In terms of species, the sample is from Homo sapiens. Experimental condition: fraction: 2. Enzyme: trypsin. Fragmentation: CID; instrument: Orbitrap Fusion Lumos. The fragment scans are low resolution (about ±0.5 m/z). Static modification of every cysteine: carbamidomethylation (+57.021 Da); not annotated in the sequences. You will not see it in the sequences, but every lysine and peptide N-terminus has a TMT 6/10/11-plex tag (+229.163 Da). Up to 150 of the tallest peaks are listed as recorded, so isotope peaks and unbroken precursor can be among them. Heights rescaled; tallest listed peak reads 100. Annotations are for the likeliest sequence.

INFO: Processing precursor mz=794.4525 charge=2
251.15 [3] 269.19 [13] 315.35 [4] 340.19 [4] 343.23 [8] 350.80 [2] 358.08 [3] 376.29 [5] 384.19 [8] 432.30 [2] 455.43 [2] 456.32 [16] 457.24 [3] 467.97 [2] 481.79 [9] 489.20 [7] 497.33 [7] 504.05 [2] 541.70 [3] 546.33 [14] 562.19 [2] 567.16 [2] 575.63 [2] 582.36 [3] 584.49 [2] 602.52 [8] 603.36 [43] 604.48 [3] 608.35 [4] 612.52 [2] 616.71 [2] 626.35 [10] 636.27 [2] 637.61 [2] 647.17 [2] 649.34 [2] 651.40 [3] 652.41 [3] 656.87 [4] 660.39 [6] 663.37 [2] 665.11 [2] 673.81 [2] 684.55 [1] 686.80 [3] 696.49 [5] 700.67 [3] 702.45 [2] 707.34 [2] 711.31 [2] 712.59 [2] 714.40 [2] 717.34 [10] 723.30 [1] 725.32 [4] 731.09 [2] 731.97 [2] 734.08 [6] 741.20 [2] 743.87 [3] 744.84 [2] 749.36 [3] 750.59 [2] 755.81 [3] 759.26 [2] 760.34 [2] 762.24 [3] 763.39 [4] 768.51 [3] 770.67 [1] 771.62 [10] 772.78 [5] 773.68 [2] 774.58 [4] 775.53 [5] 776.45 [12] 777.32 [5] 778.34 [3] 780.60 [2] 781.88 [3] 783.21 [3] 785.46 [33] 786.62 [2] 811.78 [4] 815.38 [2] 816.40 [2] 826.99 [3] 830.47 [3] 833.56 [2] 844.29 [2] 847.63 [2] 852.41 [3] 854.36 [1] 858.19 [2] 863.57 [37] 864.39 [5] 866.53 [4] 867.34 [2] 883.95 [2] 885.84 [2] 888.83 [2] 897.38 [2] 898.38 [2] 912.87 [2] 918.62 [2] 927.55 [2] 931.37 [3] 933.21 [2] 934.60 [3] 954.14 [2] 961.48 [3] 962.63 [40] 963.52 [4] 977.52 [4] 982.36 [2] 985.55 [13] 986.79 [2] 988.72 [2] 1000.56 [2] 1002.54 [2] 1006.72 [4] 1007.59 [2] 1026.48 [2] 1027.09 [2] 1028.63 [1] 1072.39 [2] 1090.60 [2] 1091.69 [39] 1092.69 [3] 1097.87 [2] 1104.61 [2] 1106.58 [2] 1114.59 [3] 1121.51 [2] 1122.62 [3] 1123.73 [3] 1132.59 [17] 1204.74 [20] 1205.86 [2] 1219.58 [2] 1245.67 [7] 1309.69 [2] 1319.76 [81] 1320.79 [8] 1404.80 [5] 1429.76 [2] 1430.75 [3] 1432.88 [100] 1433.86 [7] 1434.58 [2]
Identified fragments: y2 269.19 | y3 384.19 | y4 497.33 | y5 626.35 | y6 725.32 | y8 985.55 | y9 1132.59 | y10 1245.67 | b1 343.23 | b2 456.32 | b3 603.36 | b5 863.57 | b6 962.63 | b7 1091.69 | b8 1204.74 | b9 1319.76 | b10 1432.88 | y2-H2O 251.15 | y5-H2O 608.35 | y9-H2O 1114.59 | a1 315.35 | a6 934.60 | parent-H2O++ 785.46 | b2 M+1 457.24 | b3 M+1 604.48 | b5 M+1 864.39 | b6 M+1 963.52 | b7 M+1 1092.69 | b8 M+1 1205.86 | b9 M+1 1320.79 | b10 M+1 1433.86
Rank 1: LIFPYVELDLH
P(correct): 0.99
Alternative assignments: n/a
Modified residues: only the fixed ones; Molecular formula: C75[13C]4H119N14[15N]O19; Explained intensity: 61%; Protein: Isocitrate dehydrogenase [NADP] cytoplasmic (IDH1, O75874); Protein positions: 30-40; Protein's organism: Homo sapiens; Stretches of unproven order: P4-Y5